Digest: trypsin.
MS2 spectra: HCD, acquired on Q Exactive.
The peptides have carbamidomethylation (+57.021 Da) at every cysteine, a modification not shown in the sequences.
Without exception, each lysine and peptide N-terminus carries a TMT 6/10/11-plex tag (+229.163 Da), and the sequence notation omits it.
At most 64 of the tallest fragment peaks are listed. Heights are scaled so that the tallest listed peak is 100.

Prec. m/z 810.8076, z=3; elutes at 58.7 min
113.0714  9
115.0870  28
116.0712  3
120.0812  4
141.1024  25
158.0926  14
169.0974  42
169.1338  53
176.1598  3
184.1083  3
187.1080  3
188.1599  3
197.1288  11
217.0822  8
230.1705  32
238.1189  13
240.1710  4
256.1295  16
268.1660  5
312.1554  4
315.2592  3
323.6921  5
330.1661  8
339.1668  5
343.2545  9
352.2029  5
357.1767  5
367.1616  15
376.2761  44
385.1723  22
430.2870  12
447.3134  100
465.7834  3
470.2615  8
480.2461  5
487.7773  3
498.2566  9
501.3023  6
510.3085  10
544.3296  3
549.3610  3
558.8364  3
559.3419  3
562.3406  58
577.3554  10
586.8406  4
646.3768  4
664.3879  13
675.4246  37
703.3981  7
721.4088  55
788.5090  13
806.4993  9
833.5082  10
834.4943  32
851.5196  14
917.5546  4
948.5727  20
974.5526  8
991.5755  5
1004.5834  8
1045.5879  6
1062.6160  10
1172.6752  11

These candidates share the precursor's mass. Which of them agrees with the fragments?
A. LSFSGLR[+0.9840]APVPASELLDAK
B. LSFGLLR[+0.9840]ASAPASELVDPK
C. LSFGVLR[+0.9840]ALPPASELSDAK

It is A, LSFSGLR[+0.9840]APVPASELLDAK.

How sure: probable, 90%
Fragment matches:
* 376.28 = y1
* 447.31 = y2
* 562.34 = y3
* 675.42 = y4
* 788.51 = y5
* 917.55 = y6
* 1004.58 = y7
* 1172.68 = y9
* 586.84 = y9++
* 343.25 = b1
* 430.29 = b2
* 577.36 = b3
* 664.39 = b4
* 721.41 = b5
* 834.49 = b6
* 991.58 = b7
* 1062.62 = b8
* 544.33 = y3-H2O
* 559.34 = b3-H2O
* 646.38 = b4-H2O
* 703.40 = b5-H2O
* 974.55 = b7-NH3
* 487.78 = b7-NH3++
* 1045.59 = b8-NH3
* 315.26 = a1
* 549.36 = a3
* 806.50 = a6
* 141.10 = int. AP-CO
* 169.10 = int. AP
* 169.13 = int. PV-CO
* 197.13 = int. PV
* 217.08 = int. SE
* 238.12 = int. PAS-H2O
* 256.13 = int. PAS
* 268.17 = int. APV
* 312.16 = int. SEL-H2O
* 330.17 = int. SEL
* 385.17 = int. PASE
* 498.26 = int. PASEL
* 120.08 = imm(F)
* 230.17 = intact tag